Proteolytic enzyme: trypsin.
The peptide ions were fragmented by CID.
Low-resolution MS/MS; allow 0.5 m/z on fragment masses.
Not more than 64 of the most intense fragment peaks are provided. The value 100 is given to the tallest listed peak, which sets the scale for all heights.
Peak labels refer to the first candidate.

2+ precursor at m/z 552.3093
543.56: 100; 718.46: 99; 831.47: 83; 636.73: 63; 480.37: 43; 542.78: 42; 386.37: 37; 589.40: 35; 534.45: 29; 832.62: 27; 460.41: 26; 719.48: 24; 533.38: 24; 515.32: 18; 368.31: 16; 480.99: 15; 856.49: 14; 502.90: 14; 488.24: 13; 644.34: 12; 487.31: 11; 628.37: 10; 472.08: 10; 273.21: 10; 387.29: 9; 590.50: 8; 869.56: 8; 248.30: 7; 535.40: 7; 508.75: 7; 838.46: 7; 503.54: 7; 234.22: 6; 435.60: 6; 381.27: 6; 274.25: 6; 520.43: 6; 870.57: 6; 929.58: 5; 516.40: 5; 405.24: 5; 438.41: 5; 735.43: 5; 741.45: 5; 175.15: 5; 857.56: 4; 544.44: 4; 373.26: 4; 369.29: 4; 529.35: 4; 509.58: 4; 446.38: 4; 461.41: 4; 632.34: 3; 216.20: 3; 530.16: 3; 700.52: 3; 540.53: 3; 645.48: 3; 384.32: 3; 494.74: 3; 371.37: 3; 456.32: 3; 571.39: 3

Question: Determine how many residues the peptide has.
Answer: It contains 10 residues.

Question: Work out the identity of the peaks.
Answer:
175.15: y1
274.25: y2
373.26: y3
460.41: y4
589.40: y5
718.46: y6
831.47: y7
480.37: y8++
273.21: b3
386.37: b4
515.32: b5
644.34: b6
929.58: b9
571.39: y5-H2O
368.31: b4-H2O
487.31: a5
543.56: prec-H2O++
387.29: b4 iso1
461.41: y4 iso1
516.40: b5 iso1
590.50: y5 iso1
645.48: b6 iso1
719.48: y6 iso1
832.62: y7 iso1

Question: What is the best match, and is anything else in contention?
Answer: SGKLEESVVR
Estimated confidence: secure, 99%

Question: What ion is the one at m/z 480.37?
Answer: mz=480.37; ion=y8++; description=the last 8 residues (KLEESVVR), charge 2+

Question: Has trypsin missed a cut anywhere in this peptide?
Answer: 1 skipped, after K3.

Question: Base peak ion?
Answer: The peak at m/z 543.56 is the ion prec-H2O++, which here means the whole peptide after loss of water.